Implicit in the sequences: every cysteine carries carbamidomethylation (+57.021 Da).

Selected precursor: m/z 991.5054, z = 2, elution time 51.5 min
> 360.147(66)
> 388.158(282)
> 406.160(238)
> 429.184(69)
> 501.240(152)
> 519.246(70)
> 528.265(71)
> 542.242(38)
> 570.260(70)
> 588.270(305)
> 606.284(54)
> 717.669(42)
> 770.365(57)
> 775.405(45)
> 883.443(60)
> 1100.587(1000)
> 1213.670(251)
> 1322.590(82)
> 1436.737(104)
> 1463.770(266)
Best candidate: [Formyl]-FETLSYLPDLTDVELAK
Probability: 0.35
Other contenders: FET[Formyl]LSYLPDLTDVELAK (prob. 0.05); another sequence or form (prob. 0.60)
Observed mass: 1980.996 Da
Interpreted peaks (top candidate): {"b3-H2O": 388.158, "b3": 406.160, "b4-H2O": 501.240, "b4": 519.246, "b5-H2O": 588.270, "b5": 606.284, "y10": 1100.587, "y11": 1213.670, "y13": 1463.770}

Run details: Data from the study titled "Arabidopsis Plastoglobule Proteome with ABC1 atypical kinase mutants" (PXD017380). The sample was taken from Arabidopsis thaliana. Sample details: strain: Col-0; time: 2.5 weeks growth; medium: soil, 16 hour photoperiod. Peptides were produced with trypsin as the protease. For these measurements the instrument was Q Exactive.